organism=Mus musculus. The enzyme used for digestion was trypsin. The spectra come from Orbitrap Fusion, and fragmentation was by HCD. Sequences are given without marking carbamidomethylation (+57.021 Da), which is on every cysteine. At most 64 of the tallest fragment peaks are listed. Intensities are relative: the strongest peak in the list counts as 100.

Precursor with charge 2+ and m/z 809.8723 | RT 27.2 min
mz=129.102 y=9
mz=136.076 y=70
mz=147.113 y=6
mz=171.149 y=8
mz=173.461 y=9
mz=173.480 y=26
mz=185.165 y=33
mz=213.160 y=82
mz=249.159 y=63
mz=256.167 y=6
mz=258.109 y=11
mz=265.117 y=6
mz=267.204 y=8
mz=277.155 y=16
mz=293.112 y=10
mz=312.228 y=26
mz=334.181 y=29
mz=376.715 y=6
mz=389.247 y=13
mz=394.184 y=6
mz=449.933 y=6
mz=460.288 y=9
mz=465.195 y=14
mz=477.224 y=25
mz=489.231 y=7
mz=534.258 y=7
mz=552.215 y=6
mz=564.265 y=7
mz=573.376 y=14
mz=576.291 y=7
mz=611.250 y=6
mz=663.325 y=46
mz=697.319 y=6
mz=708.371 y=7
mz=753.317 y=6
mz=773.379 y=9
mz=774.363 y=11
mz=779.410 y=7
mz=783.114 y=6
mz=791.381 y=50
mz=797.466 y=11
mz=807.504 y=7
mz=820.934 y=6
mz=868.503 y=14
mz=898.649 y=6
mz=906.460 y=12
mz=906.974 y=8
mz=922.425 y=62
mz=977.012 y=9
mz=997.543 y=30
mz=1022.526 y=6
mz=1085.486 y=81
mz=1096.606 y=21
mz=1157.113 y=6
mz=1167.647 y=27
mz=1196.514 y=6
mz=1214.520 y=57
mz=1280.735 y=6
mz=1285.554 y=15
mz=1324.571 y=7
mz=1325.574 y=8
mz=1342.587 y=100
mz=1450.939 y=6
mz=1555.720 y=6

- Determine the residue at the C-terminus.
  Arginine (R)

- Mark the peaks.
  136.076 imm. Y; 249.159 a2; 258.109 int GAE; 265.117 int EY-CO; 277.155 b2; 293.112 int EY; 477.224 y4; 534.258 b5; 552.215 int EYMQ; 576.291 y5; 663.325 y6; 697.319 b6; 773.379 y7-H2O; 774.363 y7-NH3; 791.381 y7; 922.425 y8; 1085.486 y9; 1196.514 y10-H2O; 1214.520 y10; 1285.554 y11; 1324.571 y12-H2O; 1325.574 y12-NH3; 1342.587 y12

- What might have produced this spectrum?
  YLGAEYMQSVGNMR
Confidence in the match: 99%
Lower-ranked matches: none

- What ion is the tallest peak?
  What appears at m/z 1342.587 is y12, namely the last 12 residues (GAEYMQSVGNMR), charge 1+.

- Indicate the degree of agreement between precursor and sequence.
  Error in ppm: +1.3 (calculated m/z 809.8713).

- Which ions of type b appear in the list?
  b2, b5 and b6.

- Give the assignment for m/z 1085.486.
  The ion y9 gives the peak at m/z 1085.486; it corresponds to the last 9 residues (YMQSVGNMR), charge 1+.